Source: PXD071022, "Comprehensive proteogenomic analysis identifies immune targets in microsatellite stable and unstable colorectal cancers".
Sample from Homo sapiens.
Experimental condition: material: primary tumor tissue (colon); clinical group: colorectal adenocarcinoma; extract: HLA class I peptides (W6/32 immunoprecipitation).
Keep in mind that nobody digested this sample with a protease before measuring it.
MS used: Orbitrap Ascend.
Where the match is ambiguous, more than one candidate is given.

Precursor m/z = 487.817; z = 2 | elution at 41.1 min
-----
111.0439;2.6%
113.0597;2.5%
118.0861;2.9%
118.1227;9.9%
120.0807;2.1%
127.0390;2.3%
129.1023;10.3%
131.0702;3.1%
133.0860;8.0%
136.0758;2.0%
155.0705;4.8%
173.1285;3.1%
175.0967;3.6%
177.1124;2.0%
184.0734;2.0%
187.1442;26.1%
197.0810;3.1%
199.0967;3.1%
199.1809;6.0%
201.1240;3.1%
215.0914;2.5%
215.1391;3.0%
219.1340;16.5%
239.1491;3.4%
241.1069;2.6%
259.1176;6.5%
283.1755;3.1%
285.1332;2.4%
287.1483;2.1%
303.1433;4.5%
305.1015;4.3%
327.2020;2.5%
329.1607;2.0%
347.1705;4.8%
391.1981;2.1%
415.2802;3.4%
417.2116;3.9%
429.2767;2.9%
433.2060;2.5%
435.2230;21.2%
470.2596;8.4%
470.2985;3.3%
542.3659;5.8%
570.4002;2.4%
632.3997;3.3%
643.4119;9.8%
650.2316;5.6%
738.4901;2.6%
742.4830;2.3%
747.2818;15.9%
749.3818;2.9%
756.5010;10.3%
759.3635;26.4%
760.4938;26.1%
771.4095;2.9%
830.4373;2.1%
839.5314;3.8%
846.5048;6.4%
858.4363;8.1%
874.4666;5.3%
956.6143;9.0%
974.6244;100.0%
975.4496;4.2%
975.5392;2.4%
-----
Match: TLKKVSVTV
Match confidence: almost certain, 99%
Other possibilities: nothing close
Mods: none | Calculated mass: 973.6172 Da | From protein: RNA-binding protein NOB1 (NOB1, Q9ULX3) | Organism: Homo sapiens
Fragment assignments: 974.62 = precursor | 760.49 = y7 | 187.14 = a2 | 219.13 = y2 | 756.50 = b7 | 839.53 = b8-H2O | 632.40 = y6 | 201.12 = y2-H2O | 215.14 = b2 | 118.09 = y1 | 429.28 = b8++ | 738.49 = b7-H2O | 570.40 = b5 | 742.48 = y7-H2O